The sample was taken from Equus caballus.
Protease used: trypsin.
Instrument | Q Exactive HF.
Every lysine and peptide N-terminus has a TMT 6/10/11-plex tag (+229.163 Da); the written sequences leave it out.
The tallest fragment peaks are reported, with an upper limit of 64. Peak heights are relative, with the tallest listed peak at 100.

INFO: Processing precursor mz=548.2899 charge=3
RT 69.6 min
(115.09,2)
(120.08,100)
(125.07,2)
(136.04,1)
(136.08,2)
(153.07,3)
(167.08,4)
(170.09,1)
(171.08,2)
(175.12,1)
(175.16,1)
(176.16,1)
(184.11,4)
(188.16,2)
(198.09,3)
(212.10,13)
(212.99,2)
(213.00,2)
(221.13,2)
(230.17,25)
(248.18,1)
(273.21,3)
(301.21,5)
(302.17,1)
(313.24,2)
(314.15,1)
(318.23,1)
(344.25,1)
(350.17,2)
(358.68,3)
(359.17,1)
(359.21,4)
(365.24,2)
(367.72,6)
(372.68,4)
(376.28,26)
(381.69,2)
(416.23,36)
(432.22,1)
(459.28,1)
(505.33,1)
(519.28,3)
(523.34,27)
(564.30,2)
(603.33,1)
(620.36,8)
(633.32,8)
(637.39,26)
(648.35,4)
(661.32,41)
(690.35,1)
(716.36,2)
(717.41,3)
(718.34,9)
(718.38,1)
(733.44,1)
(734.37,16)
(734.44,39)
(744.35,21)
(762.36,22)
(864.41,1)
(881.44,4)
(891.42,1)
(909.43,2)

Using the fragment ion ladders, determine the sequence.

Precursor m/z 548.2899 at 3+ works out to 1641.848 Da neutral mass.

The y ladder begins at 19.018 (water plus a proton) and is read from the C-terminus:
y1 376.28: +357.26 = K(+229.16)
y2 523.34: +147.06 = F
y3 637.39: +114.05 = N
y4 734.44: +97.05 = P
Mass difference, last y ion to MH+: 908.42 = residues left unassigned

b ions read from the N-terminal end; the starting point is a proton (1.007):
b1 301.21: +300.20 = A with the terminal +229.16
b2 416.23: +115.02 = D
b4 661.32: +245.09 = perhaps M + N (order unknown)
b5 762.36: +101.04 = T
b6 909.43: +147.07 = F

Combined: AD{245.09}TFPNFK. These steps give only the mass of each gap.

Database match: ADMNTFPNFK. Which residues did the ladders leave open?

245.09 Da is MN, whose residues add up to 245.083.
Whole peptide: calculated 1641.859 Da, measured 1641.848.

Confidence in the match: secure
Fragment assignments:
* 120.08 = F immonium
* 184.11 = int. PN-CO
* 212.10 = int. PN
* 230.17 = cleaved tag
* 273.21 = a1
* 301.21 = b1
* 359.17 = int. FPN
* 359.21 = y4-NH3++
* 367.72 = y4++
* 376.28 = y1
* 416.23 = b2
* 505.33 = y2-H2O
* 519.28 = a3
* 523.34 = y2
* 620.36 = y3-NH3
* 633.32 = a4
* 637.39 = y3
* 661.32 = b4
* 717.41 = y4-NH3
* 734.37 = a5
* 734.44 = y4
* 744.35 = b5-H2O
* 762.36 = b5
* 881.44 = a6
* 891.42 = b6-H2O
* 909.43 = b6